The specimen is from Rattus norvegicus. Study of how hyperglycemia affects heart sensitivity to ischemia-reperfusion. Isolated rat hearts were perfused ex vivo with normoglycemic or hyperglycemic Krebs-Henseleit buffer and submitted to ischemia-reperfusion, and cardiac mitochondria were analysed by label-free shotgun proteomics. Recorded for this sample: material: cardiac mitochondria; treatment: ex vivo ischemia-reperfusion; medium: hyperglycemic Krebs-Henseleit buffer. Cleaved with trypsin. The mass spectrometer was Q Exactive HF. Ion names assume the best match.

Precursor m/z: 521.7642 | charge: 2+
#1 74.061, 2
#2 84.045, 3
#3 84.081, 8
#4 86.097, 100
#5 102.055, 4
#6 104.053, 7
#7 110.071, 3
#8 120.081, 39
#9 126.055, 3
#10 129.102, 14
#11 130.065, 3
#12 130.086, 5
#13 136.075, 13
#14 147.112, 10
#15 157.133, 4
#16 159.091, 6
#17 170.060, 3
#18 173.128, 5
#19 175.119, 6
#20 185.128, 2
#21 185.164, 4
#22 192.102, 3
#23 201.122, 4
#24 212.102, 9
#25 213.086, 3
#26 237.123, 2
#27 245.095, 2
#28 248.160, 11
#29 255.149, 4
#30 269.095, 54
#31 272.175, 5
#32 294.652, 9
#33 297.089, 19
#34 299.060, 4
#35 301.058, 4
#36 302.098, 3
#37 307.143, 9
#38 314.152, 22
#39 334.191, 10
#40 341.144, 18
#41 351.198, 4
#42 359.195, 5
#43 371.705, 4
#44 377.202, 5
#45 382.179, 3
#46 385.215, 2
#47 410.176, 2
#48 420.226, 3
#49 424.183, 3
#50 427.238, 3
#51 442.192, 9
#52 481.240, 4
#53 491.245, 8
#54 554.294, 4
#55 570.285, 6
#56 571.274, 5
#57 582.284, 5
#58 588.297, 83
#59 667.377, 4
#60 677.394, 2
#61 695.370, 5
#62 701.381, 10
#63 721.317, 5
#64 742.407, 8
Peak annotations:
147.112,y1
248.160,y2
377.202,y3
491.245,y4
588.297,y5
294.652,y5++
701.381,y6
351.198,y6++
129.102,y1-H2O
130.086,y1-NH3
359.195,y3-H2O
237.123,y4-H2O++
570.285,y5-H2O
571.274,y5-NH3
314.152,a2
427.238,a3
212.102,internal PN
341.144,internal PNE
442.192,internal PNET
74.061,immonium T
84.045,immonium E-H2O
84.081,immonium K-NH3
86.097,immonium L/I
102.055,immonium E
Top candidate: C[+125.0477]IIPNETK (confidence 50%); or C[+125.0477]LIPNETK (confidence 50%)
The sequence fits with Ile and with Leu.
Observed mass: 1041.514 Da